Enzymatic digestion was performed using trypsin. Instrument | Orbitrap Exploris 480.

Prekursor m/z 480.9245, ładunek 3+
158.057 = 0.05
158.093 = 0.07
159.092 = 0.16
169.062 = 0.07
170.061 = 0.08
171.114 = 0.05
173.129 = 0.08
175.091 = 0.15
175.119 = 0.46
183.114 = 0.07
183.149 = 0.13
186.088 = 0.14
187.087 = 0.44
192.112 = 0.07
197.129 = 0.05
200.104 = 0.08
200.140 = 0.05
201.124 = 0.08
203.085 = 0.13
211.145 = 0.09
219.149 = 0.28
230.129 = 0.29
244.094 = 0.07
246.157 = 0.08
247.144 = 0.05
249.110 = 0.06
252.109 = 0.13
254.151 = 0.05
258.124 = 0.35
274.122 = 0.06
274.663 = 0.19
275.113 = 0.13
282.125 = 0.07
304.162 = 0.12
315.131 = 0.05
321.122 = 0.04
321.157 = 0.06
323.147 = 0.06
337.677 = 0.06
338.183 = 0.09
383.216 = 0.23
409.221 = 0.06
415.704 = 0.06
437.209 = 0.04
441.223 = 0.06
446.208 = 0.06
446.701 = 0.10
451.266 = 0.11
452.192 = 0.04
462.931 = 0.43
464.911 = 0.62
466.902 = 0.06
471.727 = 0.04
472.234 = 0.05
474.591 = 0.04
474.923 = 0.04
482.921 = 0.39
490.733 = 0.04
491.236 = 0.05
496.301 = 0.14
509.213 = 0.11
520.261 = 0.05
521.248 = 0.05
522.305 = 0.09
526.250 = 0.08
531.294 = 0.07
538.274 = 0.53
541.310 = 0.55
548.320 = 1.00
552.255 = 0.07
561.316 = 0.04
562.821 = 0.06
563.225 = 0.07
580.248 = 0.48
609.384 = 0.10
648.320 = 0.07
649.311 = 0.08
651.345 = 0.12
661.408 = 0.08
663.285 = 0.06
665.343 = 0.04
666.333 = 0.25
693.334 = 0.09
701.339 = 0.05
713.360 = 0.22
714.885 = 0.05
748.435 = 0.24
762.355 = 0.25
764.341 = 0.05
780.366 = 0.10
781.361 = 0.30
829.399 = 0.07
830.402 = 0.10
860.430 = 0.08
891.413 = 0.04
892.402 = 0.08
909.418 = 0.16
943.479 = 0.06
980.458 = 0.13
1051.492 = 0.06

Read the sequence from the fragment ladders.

Precursor (3+) at m/z 480.9245: neutral mass 1439.752 Da.

We read the y series from the C-terminus, starting from water plus a proton (19.018):
y1 175.119: +156.101 = R
y2 338.183: +163.064 = Y
y3 451.266: +113.083 = L/I
y4 548.320: +97.054 = P
y5 661.408: +113.088 = L/I
y6 748.435: +87.027 = S
Last y -> MH+ (whole peptide): 692.32 = an open gap

b ladder (N-terminus first), start = proton (1.007):
b2 252.109: +251.102 = a gap that could be H + N
b3 323.147: +71.038 = A
b4 452.192: +129.045 = E
b5 509.213: +57.021 = G
b6 580.248: +71.035 = A
b7 693.334: +113.086 = L/I
b8 780.366: +87.032 = S

Putting the steps together: [251.102 Da]AEGALSLPLYR. This is not a full sequence. Each L may be isoleucine.

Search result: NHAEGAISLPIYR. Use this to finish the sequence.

The gap of 251.102 is NH, calculated 251.102.
The whole peptide comes to 1439.752 Da, against 1439.752 measured.

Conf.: very strong, 99%
Labelled peaks:
y1-NH3 158.093
y1 175.119
b2 252.109
y4++ 274.663
y2-NH3 321.157
b3 323.147
y2 338.183
y3 451.266
b4 452.192
prec-H2O+++ 474.923
b5 509.213
y4-NH3 531.294
y4 548.320
a6 552.255
b6-NH3 563.225
b6 580.248
y5 661.408
a7 665.343
b7 693.334
y6 748.435
b8-H2O 762.355
b8 780.366
Further peaks fit a co-eluting peptide: AWMAAQDQPHER, charge 3, m/z 480.55; its peaks: b2 258.124, y2 304.162, y3 441.223, y4 538.274, y5 666.333, y6 781.361, y7 909.418, y8 980.458, y9 1051.492